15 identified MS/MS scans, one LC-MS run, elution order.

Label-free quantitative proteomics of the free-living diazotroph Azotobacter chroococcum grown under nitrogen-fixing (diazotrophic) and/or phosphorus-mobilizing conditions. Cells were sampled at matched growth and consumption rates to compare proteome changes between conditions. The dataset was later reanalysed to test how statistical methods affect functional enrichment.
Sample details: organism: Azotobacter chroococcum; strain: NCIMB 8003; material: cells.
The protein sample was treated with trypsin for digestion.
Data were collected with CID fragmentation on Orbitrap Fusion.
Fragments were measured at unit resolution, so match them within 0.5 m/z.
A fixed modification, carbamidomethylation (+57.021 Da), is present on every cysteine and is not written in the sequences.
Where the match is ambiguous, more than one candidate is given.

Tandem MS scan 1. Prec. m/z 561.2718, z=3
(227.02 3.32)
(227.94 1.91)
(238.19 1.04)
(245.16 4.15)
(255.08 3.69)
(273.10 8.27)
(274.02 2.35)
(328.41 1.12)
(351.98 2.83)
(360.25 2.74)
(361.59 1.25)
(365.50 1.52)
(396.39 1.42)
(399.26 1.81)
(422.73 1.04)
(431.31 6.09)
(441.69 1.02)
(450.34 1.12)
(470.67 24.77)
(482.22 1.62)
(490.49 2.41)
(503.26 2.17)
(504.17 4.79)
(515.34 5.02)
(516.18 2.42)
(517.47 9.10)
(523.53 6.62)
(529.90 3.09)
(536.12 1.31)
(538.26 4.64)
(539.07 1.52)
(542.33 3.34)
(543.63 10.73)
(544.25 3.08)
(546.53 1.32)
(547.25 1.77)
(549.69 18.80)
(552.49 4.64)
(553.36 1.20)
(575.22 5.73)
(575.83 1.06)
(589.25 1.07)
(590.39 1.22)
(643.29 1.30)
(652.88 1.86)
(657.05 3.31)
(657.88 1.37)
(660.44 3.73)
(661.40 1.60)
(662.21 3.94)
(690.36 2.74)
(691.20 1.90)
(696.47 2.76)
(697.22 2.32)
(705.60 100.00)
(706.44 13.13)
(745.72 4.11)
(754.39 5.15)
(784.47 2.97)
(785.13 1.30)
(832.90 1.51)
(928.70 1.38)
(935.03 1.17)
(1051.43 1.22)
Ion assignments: [(360.25, "y3"), (660.44, "y7"), (575.22, "y12²⁺"), (657.05, "y13²⁺"), (705.60, "y14²⁺"), (470.67, "y14³⁺"), (784.47, "y16²⁺"), (273.10, "b4"), (690.36, "b16²⁺"), (754.39, "b17²⁺"), (517.47, "y16-H2O³⁺"), (255.08, "b4-H2O"), (245.16, "a4")]
Candidate: GGGTPYGASHHAGGDGKR
Conf.: almost certain
Matched intensity: 54%

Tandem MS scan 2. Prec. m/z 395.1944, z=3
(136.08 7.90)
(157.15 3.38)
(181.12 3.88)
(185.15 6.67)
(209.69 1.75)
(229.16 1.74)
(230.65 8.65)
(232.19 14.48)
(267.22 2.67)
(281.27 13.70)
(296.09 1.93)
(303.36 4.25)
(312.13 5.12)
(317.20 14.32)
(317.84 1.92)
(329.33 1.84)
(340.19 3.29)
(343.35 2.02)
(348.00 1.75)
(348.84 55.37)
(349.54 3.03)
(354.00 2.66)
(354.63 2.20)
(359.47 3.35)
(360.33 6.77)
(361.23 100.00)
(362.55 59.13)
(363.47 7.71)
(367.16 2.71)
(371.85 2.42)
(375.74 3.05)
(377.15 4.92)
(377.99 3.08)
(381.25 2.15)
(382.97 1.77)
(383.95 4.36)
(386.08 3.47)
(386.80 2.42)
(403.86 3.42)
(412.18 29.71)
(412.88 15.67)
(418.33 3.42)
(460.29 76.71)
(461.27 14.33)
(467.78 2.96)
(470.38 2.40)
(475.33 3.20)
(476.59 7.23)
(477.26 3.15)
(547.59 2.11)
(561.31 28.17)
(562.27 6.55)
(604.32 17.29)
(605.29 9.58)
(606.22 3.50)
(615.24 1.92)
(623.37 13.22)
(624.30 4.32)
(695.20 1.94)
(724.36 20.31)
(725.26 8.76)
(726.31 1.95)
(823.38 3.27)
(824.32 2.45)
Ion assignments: [(232.19, "y2"), (361.23, "y3"), (181.12, "y3²⁺"), (460.29, "y4"), (230.65, "y4²⁺"), (623.37, "y5"), (561.31, "b5"), (281.27, "b5²⁺"), (724.36, "b6"), (362.55, "b6²⁺"), (823.38, "b7"), (412.18, "b7²⁺"), (157.15, "y1-H2O"), (136.08, "imm. Y"), (461.27, "y4+i"), (562.27, "b5+i"), (624.30, "y5+i"), (725.26, "b6+i")]
Candidate: KGSQCYVEGR
Conf.: highly likely
Matched intensity: 63%

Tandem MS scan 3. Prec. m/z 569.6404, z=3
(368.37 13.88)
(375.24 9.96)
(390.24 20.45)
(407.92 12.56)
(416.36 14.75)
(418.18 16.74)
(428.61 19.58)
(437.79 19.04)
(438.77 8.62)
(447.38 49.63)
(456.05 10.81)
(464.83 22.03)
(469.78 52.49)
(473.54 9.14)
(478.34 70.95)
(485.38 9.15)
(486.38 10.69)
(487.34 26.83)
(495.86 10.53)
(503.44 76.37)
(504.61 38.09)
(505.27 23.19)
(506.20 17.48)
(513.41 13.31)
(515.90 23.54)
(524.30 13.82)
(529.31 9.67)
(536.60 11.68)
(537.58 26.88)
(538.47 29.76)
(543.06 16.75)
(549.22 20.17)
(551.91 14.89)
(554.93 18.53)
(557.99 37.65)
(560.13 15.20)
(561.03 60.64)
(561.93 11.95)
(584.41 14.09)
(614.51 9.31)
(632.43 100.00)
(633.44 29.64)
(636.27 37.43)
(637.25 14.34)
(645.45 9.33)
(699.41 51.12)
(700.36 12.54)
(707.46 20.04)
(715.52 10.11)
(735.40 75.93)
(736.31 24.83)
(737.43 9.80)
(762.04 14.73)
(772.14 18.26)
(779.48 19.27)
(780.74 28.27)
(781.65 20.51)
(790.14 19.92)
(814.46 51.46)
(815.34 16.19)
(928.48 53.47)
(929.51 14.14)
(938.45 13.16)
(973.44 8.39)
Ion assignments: [(416.36, "y3"), (503.44, "y4"), (632.43, "y5"), (779.48, "y6"), (447.38, "y7²⁺"), (513.41, "b5"), (584.41, "b6"), (699.41, "b7"), (814.46, "b8"), (407.92, "b8²⁺"), (928.48, "b9"), (464.83, "b9²⁺"), (538.47, "b10²⁺"), (486.38, "y4-NH3"), (485.38, "y4-H2O or a5"), (700.36, "b7+i"), (815.34, "b8+i"), (929.51, "b9+i")]
Candidate: TLRAAADDNFESLRK
Conf.: almost certain
Matched intensity: 36%

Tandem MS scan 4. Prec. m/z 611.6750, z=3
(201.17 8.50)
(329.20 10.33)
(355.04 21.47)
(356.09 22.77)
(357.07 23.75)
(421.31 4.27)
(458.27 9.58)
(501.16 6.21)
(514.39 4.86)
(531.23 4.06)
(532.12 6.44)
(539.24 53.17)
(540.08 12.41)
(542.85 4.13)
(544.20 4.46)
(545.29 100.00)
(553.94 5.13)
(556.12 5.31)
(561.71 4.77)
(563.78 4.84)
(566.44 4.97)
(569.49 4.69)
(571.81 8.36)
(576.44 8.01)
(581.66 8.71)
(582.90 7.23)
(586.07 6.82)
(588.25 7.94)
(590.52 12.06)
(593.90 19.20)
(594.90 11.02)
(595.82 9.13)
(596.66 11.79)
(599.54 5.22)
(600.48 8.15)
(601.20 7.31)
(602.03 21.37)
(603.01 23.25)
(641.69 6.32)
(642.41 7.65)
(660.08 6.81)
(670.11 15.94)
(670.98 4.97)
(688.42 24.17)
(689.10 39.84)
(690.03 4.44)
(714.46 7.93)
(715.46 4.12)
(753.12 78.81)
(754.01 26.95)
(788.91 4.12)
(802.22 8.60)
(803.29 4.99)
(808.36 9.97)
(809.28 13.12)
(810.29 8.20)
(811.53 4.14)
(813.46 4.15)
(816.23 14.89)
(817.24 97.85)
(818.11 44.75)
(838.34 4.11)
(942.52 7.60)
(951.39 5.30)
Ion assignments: [(355.04, "y10³⁺"), (660.08, "y12²⁺"), (688.42, "y13²⁺"), (753.12, "y14²⁺"), (817.24, "y15²⁺"), (545.29, "y15³⁺"), (201.17, "b2"), (329.20, "b3"), (458.27, "b4")]
Candidate: SLQEGQQVSFVAVKGQK
Conf.: highly likely
Matched intensity: 37%

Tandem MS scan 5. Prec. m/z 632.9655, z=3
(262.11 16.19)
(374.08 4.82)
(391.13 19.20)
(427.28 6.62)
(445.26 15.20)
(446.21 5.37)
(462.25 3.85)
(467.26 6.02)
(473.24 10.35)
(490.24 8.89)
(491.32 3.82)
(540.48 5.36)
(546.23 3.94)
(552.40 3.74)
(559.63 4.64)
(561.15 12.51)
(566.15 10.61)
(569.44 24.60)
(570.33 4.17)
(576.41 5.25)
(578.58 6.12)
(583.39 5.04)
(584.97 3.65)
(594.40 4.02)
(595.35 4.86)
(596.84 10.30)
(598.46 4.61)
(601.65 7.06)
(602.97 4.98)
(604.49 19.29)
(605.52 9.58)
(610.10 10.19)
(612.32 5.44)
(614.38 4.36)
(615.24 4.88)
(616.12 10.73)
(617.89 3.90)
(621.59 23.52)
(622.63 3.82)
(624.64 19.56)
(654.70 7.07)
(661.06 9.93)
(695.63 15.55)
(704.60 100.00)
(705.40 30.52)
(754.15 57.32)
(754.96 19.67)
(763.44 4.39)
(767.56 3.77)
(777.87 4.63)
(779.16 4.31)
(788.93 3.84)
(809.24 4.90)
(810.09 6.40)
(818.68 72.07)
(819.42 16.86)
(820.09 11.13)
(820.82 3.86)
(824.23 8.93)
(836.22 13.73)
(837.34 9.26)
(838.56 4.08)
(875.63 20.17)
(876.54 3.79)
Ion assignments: [(467.26, "y3"), (566.15, "y4"), (561.15, "y8²⁺"), (604.49, "y9²⁺"), (661.06, "y10²⁺"), (704.60, "y11²⁺"), (754.15, "y12²⁺"), (818.68, "y13²⁺"), (875.63, "y14²⁺"), (262.11, "b2"), (391.13, "b3"), (490.24, "b4"), (473.24, "b4-NH3"), (491.32, "b4+i")]
Candidate: FNEVSLSHCQEVYER
Conf.: almost certain
Matched intensity: 47%

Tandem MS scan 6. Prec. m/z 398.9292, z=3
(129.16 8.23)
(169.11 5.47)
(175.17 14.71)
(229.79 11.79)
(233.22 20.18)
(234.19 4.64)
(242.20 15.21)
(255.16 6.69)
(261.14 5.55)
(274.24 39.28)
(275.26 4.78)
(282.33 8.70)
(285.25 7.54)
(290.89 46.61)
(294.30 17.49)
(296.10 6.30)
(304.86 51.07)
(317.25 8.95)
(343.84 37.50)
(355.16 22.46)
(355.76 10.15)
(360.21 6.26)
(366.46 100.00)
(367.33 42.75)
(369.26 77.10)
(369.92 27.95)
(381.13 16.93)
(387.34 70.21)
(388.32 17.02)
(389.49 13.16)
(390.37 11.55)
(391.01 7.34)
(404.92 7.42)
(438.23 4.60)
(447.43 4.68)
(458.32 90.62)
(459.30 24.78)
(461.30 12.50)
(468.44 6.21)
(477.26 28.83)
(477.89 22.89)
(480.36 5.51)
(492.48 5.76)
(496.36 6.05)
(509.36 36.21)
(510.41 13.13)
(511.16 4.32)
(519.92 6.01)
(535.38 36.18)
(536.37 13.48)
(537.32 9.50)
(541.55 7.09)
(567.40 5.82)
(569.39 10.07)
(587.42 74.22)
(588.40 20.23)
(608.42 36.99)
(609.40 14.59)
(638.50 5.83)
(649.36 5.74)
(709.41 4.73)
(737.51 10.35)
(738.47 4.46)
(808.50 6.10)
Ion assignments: [(175.17, "y1"), (274.24, "y2"), (387.34, "y3"), (458.32, "y4"), (229.79, "y4²⁺"), (587.42, "y5"), (294.30, "y5²⁺"), (343.84, "y6²⁺"), (477.26, "y9²⁺"), (541.55, "y10²⁺"), (242.20, "b2"), (438.23, "b4"), (509.36, "b5"), (255.16, "b5²⁺"), (608.42, "b6"), (304.86, "b6²⁺"), (737.51, "b7"), (808.50, "b8"), (404.92, "b8²⁺"), (461.30, "b9²⁺"), (569.39, "y5-H2O"), (285.25, "y5-H2O²⁺"), (360.21, "b7-H2O²⁺"), (369.26, "b7²⁺ or y3-H2O"), (388.32, "y3+i"), (459.30, "y4+i"), (510.41, "b5+i"), (588.40, "y5+i"), (609.40, "b6+i"), (738.47, "b7+i")]
Candidate: LKPVAVEAIVR
Conf.: almost certain
Matched intensity: 60%

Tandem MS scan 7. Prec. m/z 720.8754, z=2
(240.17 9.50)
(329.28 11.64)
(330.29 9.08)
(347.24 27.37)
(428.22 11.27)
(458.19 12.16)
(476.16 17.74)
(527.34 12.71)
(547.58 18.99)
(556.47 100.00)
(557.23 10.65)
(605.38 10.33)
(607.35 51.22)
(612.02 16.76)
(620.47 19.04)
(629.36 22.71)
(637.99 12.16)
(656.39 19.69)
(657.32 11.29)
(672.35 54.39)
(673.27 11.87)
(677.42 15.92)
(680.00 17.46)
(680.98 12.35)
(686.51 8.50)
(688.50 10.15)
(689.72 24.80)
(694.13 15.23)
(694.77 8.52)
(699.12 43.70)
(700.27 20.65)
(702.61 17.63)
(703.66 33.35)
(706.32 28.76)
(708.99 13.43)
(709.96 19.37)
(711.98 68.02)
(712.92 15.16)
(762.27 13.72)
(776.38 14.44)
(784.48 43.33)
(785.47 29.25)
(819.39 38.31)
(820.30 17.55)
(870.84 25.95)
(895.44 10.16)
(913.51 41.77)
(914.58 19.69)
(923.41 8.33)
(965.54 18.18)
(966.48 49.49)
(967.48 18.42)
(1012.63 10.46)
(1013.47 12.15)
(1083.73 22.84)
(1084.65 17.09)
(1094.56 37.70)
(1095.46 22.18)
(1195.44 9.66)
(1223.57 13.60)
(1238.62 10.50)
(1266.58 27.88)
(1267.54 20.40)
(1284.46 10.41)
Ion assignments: [(347.24, "y3"), (476.16, "y4"), (556.47, "y9²⁺"), (677.42, "y11²⁺"), (458.19, "b4"), (605.38, "b5"), (965.54, "b8"), (1094.56, "b9"), (1195.44, "b10"), (1266.58, "b11"), (329.28, "y3-H2O"), (1223.57, "y10-NH3"), (711.98, "precursor-H2O²⁺"), (1095.46, "b9+i"), (1267.54, "b11+i")]
Candidate: SLEQFFGRETAR
Conf.: almost certain
Matched intensity: 29%

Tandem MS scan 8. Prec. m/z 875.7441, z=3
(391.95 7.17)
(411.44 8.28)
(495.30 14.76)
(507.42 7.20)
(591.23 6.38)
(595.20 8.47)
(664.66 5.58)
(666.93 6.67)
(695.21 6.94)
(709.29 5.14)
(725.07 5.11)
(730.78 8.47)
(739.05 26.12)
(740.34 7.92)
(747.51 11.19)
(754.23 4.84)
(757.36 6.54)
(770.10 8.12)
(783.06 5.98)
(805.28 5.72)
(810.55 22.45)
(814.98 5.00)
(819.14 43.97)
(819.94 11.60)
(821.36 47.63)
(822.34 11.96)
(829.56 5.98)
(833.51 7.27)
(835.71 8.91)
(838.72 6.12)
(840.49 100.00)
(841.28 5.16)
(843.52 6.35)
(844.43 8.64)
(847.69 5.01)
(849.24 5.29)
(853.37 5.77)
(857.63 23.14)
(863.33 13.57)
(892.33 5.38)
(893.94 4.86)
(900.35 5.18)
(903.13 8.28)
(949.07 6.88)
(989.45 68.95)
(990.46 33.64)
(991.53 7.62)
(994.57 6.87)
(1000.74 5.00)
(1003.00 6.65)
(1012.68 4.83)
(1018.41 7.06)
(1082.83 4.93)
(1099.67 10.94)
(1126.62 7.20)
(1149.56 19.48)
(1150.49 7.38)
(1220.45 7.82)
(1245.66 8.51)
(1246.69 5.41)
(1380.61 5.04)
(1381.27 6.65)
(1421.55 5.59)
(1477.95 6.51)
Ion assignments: [(595.20, "y5"), (821.36, "y7"), (411.44, "y7²⁺"), (892.33, "y8"), (989.45, "y9"), (495.30, "y9²⁺"), (1149.56, "y10"), (1220.45, "y11"), (1380.61, "y12"), (740.34, "y13²⁺"), (1099.67, "y19²⁺"), (591.23, "b5"), (1245.66, "b11"), (739.05, "b13²⁺"), (819.14, "b14²⁺"), (903.13, "b16²⁺"), (822.34, "y7+i"), (990.46, "y9+i"), (1150.49, "y10+i"), (1246.69, "b11+i")]
Candidate: VDNVYGDRNLVCACPAPEAYRDA
Conf.: highly likely
Matched intensity: 46%

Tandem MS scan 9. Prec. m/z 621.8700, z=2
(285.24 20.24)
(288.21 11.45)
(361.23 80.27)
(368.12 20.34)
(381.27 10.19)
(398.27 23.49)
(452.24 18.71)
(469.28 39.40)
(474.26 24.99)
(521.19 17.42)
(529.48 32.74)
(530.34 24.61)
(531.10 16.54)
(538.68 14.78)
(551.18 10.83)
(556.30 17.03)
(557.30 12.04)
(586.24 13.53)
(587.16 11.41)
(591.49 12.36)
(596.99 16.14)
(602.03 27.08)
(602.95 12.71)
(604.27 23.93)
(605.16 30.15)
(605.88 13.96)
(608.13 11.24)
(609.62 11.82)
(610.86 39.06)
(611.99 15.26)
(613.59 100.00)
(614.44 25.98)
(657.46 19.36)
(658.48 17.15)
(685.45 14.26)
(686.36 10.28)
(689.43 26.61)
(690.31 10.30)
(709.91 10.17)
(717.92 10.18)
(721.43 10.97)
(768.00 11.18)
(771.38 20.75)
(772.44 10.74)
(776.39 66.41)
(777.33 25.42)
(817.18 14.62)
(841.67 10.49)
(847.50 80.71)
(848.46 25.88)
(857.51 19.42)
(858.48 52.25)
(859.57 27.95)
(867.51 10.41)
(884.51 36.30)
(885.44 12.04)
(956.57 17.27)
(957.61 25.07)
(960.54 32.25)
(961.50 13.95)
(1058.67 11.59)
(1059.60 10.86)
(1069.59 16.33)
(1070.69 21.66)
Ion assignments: [(288.21, "y2"), (657.46, "y5"), (857.51, "y7"), (956.57, "y8"), (586.24, "b6"), (368.12, "b4-H2O"), (529.48, "y4 or y9²⁺")]
Candidate: NATVSLQQIIR
Conf.: highly likely
Matched intensity: 9%

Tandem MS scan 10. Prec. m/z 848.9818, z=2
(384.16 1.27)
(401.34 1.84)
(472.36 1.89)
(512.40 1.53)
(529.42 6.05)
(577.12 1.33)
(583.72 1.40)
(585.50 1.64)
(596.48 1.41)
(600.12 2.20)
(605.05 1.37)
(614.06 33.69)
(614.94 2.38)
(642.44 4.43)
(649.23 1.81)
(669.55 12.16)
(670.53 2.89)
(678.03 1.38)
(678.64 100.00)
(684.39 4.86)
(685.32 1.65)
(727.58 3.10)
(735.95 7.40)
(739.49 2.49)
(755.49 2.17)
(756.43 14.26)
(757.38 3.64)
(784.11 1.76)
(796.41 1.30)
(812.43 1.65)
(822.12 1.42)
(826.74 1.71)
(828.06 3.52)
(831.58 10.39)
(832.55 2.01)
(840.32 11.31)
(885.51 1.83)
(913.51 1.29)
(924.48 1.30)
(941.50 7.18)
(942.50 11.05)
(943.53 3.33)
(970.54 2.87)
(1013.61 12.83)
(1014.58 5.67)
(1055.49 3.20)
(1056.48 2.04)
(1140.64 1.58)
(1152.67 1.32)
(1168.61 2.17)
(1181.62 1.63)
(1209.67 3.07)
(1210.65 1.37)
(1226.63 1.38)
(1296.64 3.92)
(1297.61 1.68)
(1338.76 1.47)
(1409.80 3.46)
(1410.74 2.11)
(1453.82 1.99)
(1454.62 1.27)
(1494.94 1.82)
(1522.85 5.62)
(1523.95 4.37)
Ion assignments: [(401.34, "y3"), (472.36, "y4"), (529.42, "y5"), (642.44, "y6"), (756.43, "y7"), (942.50, "y9"), (1013.61, "y10"), (614.06, "y12²⁺"), (678.64, "y13²⁺"), (735.95, "y14²⁺"), (684.39, "b6"), (755.49, "b7"), (812.43, "b8"), (941.50, "b9"), (1055.49, "b10"), (1168.61, "b11"), (1296.64, "b13"), (1409.80, "b14"), (1522.85, "b15"), (739.49, "y7-NH3"), (1209.67, "y12-NH3"), (669.55, "y13-H2O²⁺"), (840.32, "precursor-H2O²⁺"), (685.32, "b6+i"), (757.38, "y7+i"), (943.53, "y9+i"), (1014.58, "y10+i"), (1056.48, "b10+i"), (1210.65, "y12-NH3+i"), (1297.61, "b13+i"), (1410.74, "b14+i"), (1523.95, "b15+i")]
Candidate: LLDEGRAGENIGALLR
Conf.: almost certain
Matched intensity: 81%

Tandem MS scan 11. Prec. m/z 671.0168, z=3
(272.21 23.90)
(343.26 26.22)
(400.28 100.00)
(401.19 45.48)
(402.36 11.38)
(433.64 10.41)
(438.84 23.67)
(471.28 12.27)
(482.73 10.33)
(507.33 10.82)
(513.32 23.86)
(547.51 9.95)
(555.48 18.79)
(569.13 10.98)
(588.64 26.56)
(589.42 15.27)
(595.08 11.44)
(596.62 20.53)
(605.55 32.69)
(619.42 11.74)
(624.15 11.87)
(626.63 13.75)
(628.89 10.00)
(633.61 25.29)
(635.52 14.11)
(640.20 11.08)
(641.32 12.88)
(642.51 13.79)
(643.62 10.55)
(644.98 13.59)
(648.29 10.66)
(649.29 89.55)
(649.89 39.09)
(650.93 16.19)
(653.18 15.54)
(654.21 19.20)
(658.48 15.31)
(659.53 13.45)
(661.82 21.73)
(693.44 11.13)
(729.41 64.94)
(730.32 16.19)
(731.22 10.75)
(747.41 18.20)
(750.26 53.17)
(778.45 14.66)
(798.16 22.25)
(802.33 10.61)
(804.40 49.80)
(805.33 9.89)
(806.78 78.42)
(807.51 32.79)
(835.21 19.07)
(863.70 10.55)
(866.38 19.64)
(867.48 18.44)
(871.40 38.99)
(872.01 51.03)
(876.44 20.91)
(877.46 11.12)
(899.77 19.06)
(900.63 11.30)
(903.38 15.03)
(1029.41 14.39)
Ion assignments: [(343.26, "y3"), (400.28, "y4"), (513.32, "y5"), (658.48, "y13²⁺"), (899.77, "y18²⁺"), (471.28, "b5"), (866.38, "b9"), (628.89, "b13²⁺"), (693.44, "b14²⁺"), (750.26, "b15²⁺"), (835.21, "b17²⁺"), (806.78, "y16²⁺ or b16²⁺")]
Candidate: NVADAPQAVSESSELLGPAR
Conf.: highly likely
Matched intensity: 26%

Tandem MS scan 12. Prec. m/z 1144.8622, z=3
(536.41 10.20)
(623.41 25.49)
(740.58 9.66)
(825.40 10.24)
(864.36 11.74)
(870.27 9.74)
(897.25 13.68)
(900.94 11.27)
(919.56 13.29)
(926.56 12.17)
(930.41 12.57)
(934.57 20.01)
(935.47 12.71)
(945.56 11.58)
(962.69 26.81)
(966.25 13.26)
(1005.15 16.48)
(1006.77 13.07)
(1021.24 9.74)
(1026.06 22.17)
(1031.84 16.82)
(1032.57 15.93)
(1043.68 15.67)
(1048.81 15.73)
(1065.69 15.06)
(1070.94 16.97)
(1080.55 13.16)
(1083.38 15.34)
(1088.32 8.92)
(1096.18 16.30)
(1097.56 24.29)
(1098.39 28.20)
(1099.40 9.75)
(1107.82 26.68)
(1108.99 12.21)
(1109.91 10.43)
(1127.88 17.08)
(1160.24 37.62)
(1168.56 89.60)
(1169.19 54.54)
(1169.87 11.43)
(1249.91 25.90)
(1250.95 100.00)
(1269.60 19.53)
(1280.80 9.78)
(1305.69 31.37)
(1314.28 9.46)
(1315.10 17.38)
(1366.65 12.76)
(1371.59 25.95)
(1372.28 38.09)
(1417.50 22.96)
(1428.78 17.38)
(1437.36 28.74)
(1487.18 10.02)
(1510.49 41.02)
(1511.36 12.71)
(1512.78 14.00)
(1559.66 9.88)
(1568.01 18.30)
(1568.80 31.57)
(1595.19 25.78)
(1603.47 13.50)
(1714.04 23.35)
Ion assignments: [(623.41, "y5"), (1168.56, "y22²⁺"), (1314.28, "y24²⁺"), (1371.59, "y25²⁺"), (1510.49, "y27²⁺"), (1568.01, "y28²⁺"), (1603.47, "y29²⁺"), (934.57, "b8"), (1097.56, "b9"), (1080.55, "b9-NH3"), (935.47, "b8+i")]
Candidate: NLADFMNQYPQTSTTVEGHTDSVGTDAYNQK
Conf.: highly likely
Matched intensity: 22%

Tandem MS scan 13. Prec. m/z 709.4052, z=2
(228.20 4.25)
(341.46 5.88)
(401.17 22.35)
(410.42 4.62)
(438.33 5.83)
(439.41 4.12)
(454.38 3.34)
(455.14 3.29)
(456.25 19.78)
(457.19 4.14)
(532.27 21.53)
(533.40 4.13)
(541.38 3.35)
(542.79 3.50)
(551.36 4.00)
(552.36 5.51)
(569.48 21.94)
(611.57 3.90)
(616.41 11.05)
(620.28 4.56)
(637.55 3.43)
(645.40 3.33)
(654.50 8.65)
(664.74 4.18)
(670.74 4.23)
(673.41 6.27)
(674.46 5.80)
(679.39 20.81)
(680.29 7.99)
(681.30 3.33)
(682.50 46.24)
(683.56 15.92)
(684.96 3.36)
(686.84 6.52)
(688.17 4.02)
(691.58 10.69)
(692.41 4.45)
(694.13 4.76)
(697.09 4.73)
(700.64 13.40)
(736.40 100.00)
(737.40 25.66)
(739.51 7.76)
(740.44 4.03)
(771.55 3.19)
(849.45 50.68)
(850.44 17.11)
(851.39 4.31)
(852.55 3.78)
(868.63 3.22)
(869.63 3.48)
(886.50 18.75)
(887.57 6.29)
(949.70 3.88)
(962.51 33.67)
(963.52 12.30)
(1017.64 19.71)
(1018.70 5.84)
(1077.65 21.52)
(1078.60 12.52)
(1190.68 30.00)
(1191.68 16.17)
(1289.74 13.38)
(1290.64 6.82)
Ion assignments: [(401.17, "y3"), (532.27, "y4"), (679.39, "y5"), (736.40, "y6"), (849.45, "y7"), (962.51, "y8"), (1077.65, "y9"), (1190.68, "y10"), (1289.74, "y11"), (645.40, "y11²⁺"), (228.20, "b2"), (456.25, "b4"), (569.48, "b5"), (682.50, "b6"), (739.51, "b7"), (886.50, "b8"), (1017.64, "b9"), (438.33, "b4-H2O"), (551.36, "b5-H2O"), (552.36, "b5-NH3"), (868.63, "b8-H2O"), (869.63, "b8-NH3"), (541.38, "a5"), (654.50, "a6"), (700.64, "precursor-H2O²⁺"), (457.19, "b4+i"), (533.40, "y4+i"), (680.29, "y5+i"), (683.56, "b6+i"), (737.40, "y6+i"), (740.44, "b7+i"), (850.44, "y7+i"), (887.57, "b8+i"), (963.52, "y8+i"), (1018.70, "b9+i"), (1078.60, "y9+i"), (1191.68, "y10+i"), (1290.64, "y11+i")]
Candidate: KVIDLIGFMPER
Conf.: almost certain
Matched intensity: 84%

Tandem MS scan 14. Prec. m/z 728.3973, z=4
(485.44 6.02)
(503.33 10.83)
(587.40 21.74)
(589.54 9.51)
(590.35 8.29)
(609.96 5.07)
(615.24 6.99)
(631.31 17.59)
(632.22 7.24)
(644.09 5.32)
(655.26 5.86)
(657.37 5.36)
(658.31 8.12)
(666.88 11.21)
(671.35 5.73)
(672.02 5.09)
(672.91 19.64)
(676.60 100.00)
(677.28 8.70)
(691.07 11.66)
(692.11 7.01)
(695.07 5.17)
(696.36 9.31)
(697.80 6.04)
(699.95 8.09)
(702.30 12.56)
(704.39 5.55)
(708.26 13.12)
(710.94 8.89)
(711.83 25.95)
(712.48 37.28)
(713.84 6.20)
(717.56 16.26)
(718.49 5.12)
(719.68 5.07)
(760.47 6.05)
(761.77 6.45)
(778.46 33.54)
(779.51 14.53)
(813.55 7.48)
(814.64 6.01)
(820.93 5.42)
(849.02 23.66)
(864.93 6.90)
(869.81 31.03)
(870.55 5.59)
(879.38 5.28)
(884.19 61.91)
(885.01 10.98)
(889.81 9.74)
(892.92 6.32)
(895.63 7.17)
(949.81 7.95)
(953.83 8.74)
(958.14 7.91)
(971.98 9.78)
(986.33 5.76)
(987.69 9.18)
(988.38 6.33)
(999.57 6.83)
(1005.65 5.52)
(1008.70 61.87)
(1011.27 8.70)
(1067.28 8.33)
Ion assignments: [(503.33, "y4"), (631.31, "y5"), (778.46, "y6"), (1005.65, "y8"), (587.40, "y10²⁺"), (820.93, "y14²⁺"), (869.81, "b16²⁺"), (953.83, "b18²⁺"), (1067.28, "b20²⁺"), (760.47, "y6-H2O"), (632.22, "y5+i"), (779.51, "y6+i")]
Candidate: VQAVQQFGGNIKPEQLPANLFQEQAR
Conf.: highly likely
Matched intensity: 20%

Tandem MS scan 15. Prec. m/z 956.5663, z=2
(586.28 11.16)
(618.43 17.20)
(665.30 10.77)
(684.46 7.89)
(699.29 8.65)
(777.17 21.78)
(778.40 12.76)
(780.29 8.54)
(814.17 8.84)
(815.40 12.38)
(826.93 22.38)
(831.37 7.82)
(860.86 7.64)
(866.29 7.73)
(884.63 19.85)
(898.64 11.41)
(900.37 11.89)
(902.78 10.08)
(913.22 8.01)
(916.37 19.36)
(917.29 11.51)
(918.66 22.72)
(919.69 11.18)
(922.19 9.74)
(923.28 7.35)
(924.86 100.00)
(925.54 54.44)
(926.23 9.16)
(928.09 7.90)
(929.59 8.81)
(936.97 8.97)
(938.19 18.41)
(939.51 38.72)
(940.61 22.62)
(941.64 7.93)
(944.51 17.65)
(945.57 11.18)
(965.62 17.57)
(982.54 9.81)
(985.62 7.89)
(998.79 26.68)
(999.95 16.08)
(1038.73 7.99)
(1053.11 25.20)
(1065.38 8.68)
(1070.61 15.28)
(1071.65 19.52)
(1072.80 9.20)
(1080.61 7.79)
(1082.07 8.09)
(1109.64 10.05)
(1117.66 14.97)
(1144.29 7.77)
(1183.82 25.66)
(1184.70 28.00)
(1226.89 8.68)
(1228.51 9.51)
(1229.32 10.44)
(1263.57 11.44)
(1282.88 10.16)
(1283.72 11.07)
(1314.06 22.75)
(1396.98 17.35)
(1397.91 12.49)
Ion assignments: [(884.63, "y9"), (1070.61, "y11"), (1183.82, "y12"), (1282.88, "y13"), (1396.98, "y14"), (777.17, "y16²⁺")]
Candidate: M(+15.99)LVGVNVLADAVKATLGPK
Conf.: almost certain
Matched intensity: 11%